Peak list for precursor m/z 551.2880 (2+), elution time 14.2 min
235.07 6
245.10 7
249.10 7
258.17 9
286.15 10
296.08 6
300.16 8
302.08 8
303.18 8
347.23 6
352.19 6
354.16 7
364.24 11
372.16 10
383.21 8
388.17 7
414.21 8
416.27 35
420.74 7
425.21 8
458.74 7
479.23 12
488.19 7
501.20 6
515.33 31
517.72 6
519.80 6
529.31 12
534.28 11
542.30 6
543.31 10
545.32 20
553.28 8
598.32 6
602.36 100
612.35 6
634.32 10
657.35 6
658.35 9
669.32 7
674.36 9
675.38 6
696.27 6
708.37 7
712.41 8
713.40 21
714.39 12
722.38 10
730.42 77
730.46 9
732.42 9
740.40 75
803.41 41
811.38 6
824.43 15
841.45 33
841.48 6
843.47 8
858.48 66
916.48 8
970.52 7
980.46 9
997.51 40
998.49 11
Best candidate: NEQQSVLQR
Reliability: 0.99
Could also be: none
Mods: none | Theoretical neutral mass: 1100.5574 Da | Precursor error: +3.6 ppm | Explained intensity: 42% | Bond coverage: 6 of 8 | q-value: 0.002 | From protein: Structural maintenance of chromosomes protein 1A (SMC1A, Q14683) | Neutral mass: 1100.561 Da | Termini: one end was not made by the enzyme | Residues the ladder does not order: N1-E2, Q8-R9
Peak assignments:
y4²⁺ 258.17
y2-NH3 286.15
y2 303.18
y3 416.27
y7-H2O²⁺ 420.74
y4 515.33
y5 602.36
y6-H2O 712.41
y6-NH3 713.40
y6 730.42
y7-NH3 841.45
y7 858.48

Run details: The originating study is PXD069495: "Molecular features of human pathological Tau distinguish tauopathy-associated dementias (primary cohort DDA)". Sample from Homo sapiens. Conditions of this sample: material: cerebral cortex; clinical group: Alzheimer disease; extract: sarkosyl-insoluble fraction. enzyme=trypsin. Spectra from timsTOF Pro.